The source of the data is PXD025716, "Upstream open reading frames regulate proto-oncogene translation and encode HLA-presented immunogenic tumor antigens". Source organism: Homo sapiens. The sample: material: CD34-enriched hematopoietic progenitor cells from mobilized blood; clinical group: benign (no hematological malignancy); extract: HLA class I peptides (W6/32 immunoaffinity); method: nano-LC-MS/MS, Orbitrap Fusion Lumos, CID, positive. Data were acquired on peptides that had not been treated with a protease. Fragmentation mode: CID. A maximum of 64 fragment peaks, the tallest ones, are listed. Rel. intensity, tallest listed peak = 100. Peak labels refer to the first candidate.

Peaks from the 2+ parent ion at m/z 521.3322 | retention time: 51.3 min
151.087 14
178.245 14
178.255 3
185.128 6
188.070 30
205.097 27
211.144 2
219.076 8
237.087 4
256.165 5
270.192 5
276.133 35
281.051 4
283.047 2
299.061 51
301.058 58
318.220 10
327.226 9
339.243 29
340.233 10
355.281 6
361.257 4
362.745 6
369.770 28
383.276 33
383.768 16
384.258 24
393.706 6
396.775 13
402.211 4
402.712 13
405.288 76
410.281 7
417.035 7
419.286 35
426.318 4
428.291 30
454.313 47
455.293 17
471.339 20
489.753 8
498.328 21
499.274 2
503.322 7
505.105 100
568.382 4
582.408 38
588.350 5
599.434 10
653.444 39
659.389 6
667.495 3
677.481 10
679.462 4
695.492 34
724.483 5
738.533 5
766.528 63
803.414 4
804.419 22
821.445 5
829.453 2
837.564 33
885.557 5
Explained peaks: 205.097 [y1] | 276.133 [y2] | 588.350 [y5] | 659.389 [y6] | 885.557 [y8] | 270.192 [b2] | 383.276 [b3] | 454.313 [b4] | 582.408 [b5] | 695.492 [b6] | 766.528 [b7] | 383.768 [b7 2+] | 837.564 [b8] | 419.286 [b8 2+] | 677.481 [b6-H2O] | 339.243 [b6-H2O 2+] | 410.281 [b8-H2O 2+] | 355.281 [a3] | 426.318 [a4] | 667.495 [a6] | 738.533 [a7] | 256.165 [int LAA] | 384.258 [int AKLA]
Sequence: RIIAKLAAW
Match confidence: firm
Formula: C50H84N14O10
Theoretical neutral mass: 1040.6495 Da
Mass error: +0.3 ppm
Intensity explained: 41%
Taxon: Homo sapiens
Order not shown by the fragments: none